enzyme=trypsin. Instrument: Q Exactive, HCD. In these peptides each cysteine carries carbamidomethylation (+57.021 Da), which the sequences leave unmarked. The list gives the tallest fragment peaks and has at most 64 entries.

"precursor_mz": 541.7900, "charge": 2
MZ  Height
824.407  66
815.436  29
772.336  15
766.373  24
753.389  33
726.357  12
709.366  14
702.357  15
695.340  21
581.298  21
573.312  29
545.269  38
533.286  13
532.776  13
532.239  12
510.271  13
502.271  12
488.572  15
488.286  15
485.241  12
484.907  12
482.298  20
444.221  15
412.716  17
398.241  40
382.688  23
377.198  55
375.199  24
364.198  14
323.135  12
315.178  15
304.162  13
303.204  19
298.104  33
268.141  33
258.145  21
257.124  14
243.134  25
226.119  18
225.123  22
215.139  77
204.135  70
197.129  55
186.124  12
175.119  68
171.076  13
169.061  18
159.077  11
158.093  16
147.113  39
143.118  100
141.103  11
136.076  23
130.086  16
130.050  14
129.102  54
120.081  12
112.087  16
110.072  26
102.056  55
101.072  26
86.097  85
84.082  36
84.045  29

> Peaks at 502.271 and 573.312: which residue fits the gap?
The spacing comes out at 71.041. That corresponds to alanine (A), residue mass 71.037.

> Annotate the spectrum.
175.119: y1 +R, 502.271: y4 +QQA, 573.312: y5 +A, 702.357: y6 +E, 815.436: y7 +L, 268.141: b2 +(pyro)-QR, 510.271: b4 +LE, 581.298: b5 +A, 709.366: b6 +Q, 158.093: y1-NH3, 485.241: y4-NH3, 364.198: b3-NH3, 84.045: a1, 532.776: prec-H2O^2, 533.286: prec-NH3^2, 86.097: immonium L/I, 101.072: immonium Q, 102.056: immonium E, 112.087: immonium R-NH3

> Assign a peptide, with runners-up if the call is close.
(pyro)-QRLEAQQAR
Certainty: 99%
Alternatives: -